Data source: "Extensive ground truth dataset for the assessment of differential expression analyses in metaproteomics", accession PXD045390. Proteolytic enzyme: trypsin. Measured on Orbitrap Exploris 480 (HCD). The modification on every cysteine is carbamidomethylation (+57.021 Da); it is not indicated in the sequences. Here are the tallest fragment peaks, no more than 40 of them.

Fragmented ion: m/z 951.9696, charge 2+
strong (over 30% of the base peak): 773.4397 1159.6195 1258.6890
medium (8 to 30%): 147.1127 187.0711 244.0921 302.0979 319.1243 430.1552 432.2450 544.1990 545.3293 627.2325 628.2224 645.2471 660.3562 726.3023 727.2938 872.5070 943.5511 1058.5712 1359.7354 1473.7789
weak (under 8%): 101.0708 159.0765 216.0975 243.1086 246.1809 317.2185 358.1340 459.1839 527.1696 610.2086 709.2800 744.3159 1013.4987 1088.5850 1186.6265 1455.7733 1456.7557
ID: DADQNTVTDAVLDLDAVK - 0.99
Formula: C79H131N21O33
Precursor error: +1.5 ppm
Share of listed intensity explained: 93%
Bonds covered: 16 of 17
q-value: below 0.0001
Measured neutral mass: 1901.925 Da
Order not shown by the fragments: D1-A2
Ion assignments:
147.1127 → y1 +K
246.1809 → y2 +V
317.2185 → y3 +A
432.2450 → y4 +D
545.3293 → y5 +L
660.3562 → y6 +D
773.4397 → y7 +L
872.5070 → y8 +V
943.5511 → y9 +A
1058.5712 → y10 +D
1159.6195 → y11 +T
1258.6890 → y12 +V
1359.7354 → y13 +T
1473.7789 → y14 +N
187.0711 → b2 +DA
302.0979 → b3 +D
430.1552 → b4 +Q
544.1990 → b5 +N
645.2471 → b6 +T
744.3159 → b7 +V
1455.7733 → y14-H2O
1456.7557 → y14-NH3
527.1696 → b5-NH3
627.2325 → b6-H2O
628.2224 → b6-NH3
726.3023 → b7-H2O
727.2938 → b7-NH3
159.0765 → a2
216.0975 → int(NT)
243.1086 → int(QN)
244.0921 → int(DQ)
358.1340 → int(DQN)
459.1839 → int(DQNT)
101.0708 → Q immonium